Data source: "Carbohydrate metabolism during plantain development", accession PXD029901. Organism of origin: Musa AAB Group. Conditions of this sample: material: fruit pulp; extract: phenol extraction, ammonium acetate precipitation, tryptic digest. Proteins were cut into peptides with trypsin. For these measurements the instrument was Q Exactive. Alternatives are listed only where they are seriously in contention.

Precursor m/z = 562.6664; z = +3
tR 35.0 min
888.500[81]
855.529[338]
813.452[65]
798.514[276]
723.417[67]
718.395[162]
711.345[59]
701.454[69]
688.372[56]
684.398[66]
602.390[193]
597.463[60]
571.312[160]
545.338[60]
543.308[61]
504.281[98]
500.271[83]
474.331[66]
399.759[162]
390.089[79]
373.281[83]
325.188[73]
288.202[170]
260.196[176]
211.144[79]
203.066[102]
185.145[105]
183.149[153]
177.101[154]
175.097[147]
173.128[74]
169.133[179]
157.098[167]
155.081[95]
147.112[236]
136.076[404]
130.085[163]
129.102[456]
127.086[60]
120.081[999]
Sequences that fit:
1. IAKEEIFGPVQTILK	0.99
Molecular formula: C79H132N18O22 | Theoretical neutral mass: 1684.9764 Da | Error: +0.6 ppm | Bond coverage: 10 of 14 | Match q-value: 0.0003 | Source protein: (wild Malaysian banana) hypothetical protein (GSMUA_257380.1, A0A804J134) | Residues: 436-450 | Precursor neutral mass: 1684.977 Da | Residues whose order the peaks leave open: I1-E5
Explained peaks: 120.081 Imm-F, 127.086 internal GP-28, 129.102 y1-18, 130.085 y1-17, 147.112 y1, 155.081 internal GP, 260.196 y2, 325.188 internal PVQ, 373.281 y3, 399.759 y7^2, 474.331 y4, 500.271 internal KEEI, 571.312 b5, 602.390 y5, 684.398 b6, 701.454 y6, 798.514 y7, 813.452 b7-18, 855.529 y8, 888.500 b8